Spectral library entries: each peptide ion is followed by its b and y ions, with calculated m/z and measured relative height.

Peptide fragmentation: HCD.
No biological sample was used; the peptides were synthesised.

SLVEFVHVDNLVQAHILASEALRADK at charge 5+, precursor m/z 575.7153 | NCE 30
peak 147.113 208 y1
peak 201.123 1000 b2
peak 262.140 14 y2
peak 300.192 28 b3
peak 301.685 14 y5^2
peak 333.177 28 y3
peak 337.203 69 y6^2
peak 429.234 14 b4
peak 441.917 83 y12^3
peak 445.241 69 y8^2
peak 456.253 14 b8^2
peak 480.759 56 y9^2
peak 489.278 28 y4
peak 537.301 139 y10^2
peak 541.306 97 y15^3
peak 593.843 139 y11^2
peak 602.362 69 y5
peak 655.357 56 y18^3
peak 662.373 347 y12^2
peak 673.399 208 y6
peak 675.371 69 b6
peak 688.380 97 y19^3
peak 697.891 278 y13^2
peak 734.066 431 y20^3
peak 734.723 292 b20^3
peak 761.920 389 y14^2
peak 767.089 69 y21^3
peak 802.442 97 y7
peak 811.455 292 y15^2
peak 816.112 181 y22^3
peak 889.474 153 y8
peak 960.511 181 y9
peak 982.532 111 y18^2
peak 1032.066 28 y19^2
peak 1073.595 222 y10
peak 1186.679 69 y11

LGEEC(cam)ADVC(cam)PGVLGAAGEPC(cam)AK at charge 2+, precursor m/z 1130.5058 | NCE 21
peak 429.198 30 b4
peak 475.233 520 y4
peak 589.229 60 b5
peak 660.266 110 b6
peak 661.297 160 y6
peak 732.334 150 y7
peak 775.293 190 b7
peak 803.372 30 y8
peak 860.393 320 y9
peak 874.361 430 b8
peak 916.410 100 y18^2
peak 973.477 320 y10
peak 980.932 40 y19^2
peak 1034.392 520 b9
peak 1073.964 30 y21^2
peak 1226.620 1000 y13
peak 1287.534 230 b12
peak 1386.650 730 y14
peak 1400.618 190 b13
peak 1485.719 170 y15
peak 1528.677 90 b15
peak 1599.714 90 b16
peak 1600.746 170 y16
peak 1671.783 90 y17
peak 1785.778 330 b18
peak 1831.814 30 y18

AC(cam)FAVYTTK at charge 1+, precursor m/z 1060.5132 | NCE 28
peak 232.075 160 b2
peak 349.208 340 y3
peak 379.143 480 b3
peak 450.181 950 b4
peak 512.271 1000 y4
peak 549.249 620 b5
peak 611.340 360 y5
peak 682.377 170 y6
peak 712.312 250 b6
peak 813.360 130 b7
peak 829.445 170 y7

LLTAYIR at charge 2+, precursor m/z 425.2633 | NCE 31
peak 175.119 130 y1
peak 227.175 160 b2
peak 288.203 40 y2
peak 328.223 20 b3
peak 451.266 140 y3
peak 522.303 190 y4
peak 623.351 1000 y5
peak 736.435 120 y6